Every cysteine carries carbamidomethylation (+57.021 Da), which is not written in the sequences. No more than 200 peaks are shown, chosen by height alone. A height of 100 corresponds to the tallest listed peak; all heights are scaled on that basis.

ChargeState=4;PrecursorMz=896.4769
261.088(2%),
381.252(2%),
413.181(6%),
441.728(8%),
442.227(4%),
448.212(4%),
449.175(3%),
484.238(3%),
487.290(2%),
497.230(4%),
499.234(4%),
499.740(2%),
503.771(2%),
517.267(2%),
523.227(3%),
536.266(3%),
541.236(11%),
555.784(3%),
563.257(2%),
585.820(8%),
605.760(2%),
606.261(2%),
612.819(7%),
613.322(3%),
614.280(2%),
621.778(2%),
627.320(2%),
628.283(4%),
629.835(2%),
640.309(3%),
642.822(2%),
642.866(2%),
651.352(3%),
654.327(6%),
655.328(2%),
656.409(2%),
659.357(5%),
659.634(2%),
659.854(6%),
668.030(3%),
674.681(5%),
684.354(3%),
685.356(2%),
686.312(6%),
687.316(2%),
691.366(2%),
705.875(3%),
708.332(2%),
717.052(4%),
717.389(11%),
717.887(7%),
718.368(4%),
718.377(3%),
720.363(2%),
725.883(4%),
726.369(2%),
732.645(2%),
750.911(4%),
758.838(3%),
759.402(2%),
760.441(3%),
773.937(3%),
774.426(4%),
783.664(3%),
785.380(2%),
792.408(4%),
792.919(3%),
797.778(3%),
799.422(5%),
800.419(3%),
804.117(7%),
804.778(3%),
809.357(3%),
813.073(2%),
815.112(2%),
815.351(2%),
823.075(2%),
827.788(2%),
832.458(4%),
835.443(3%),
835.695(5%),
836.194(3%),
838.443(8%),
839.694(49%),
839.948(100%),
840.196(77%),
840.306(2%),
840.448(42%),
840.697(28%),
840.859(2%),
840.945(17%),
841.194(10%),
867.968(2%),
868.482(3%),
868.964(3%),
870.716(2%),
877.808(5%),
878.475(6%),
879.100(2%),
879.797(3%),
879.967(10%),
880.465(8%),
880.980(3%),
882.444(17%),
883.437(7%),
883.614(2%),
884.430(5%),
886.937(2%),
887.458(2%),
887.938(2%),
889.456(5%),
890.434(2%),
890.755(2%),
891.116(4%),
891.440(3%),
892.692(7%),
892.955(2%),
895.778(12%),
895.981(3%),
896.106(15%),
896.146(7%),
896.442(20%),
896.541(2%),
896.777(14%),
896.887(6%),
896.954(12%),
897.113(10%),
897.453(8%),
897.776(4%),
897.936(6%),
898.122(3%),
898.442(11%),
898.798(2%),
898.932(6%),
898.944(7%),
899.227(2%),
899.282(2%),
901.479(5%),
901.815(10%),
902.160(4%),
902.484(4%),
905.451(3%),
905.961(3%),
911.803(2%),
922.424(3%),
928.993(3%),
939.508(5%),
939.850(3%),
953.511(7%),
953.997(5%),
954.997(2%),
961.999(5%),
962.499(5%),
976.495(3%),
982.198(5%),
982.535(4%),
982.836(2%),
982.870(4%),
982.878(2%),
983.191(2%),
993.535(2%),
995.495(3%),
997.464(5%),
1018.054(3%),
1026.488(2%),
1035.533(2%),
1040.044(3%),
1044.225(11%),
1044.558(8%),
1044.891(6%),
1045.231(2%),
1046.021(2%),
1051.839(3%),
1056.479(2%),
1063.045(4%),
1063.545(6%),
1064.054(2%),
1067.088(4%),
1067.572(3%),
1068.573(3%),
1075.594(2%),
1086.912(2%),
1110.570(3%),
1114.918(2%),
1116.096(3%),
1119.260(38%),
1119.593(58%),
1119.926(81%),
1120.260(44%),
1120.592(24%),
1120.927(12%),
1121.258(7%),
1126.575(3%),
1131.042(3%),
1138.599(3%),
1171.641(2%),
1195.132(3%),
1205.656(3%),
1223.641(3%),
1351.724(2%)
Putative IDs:
- NIPEWQIAIELQNKFPDLPLIIDPSHITGDR | 99%
Elemental formula: C164H256N42O48 | Monoisotopic mass: 3581.8882 Da | Precursor mass error: -2.7 ppm | Explained intensity: 49% | Bonds covered: 18 of 30 | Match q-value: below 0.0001 | Observed mass: 3581.878 Da | Residues whose order the peaks leave open: E4-W5, Q6-I7, I9-E10, Q12-K14, P16-D17, P19-L20, S25-I27, T28-R31
Peak identities:
* 448.212 = y4
* 785.380 = y7
* 882.444 = y8
* 441.728 = y8++
* 997.464 = y9
* 499.234 = y9++
* 1110.570 = y10
* 555.784 = y10++
* 1223.641 = y11
* 717.389 = y13++
* 773.937 = y14++
* 879.967 = y16++
* 953.511 = y17++
* 1138.599 = y20++
* 759.402 = y20+++
* 1195.132 = y21++
* 877.808 = y23+++
* 1351.724 = y24++
* 901.479 = y24+++
* 1086.912 = y28+++
* 1119.260 = y29+++
* 839.694 = y29++++
* 867.968 = y30++++
* 640.309 = b5
* 659.854 = y12-H2O++
* 1171.641 = b20-H2O++
* 413.181 = internal-PEW
* 541.236 = internal-PEWQ
* 654.327 = internal-PEWQI
* 442.227 = y8++ M+1
* 499.740 = y9++ M+1
* 655.328 = internal-PEWQI M+1
* 717.887 = y13++ M+1
* 839.948 = y29++++ M+1
* 840.196 = y29++++ M+2
* 840.448 = y29++++ M+3
* 880.465 = y16++ M+1
* 901.815 = y24+++ M+1
* 1119.593 = y29+++ M+1
* 1119.926 = y29+++ M+2
* 1120.260 = y29+++ M+3

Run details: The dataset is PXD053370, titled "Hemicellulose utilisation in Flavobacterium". The sample derives from Flavobacterium sp. F52. Experimental condition: strain: DSM2064 (UW101); material: whole cells; medium: minimal A medium with glucose. enzyme=trypsin. Data acquired on Orbitrap Fusion.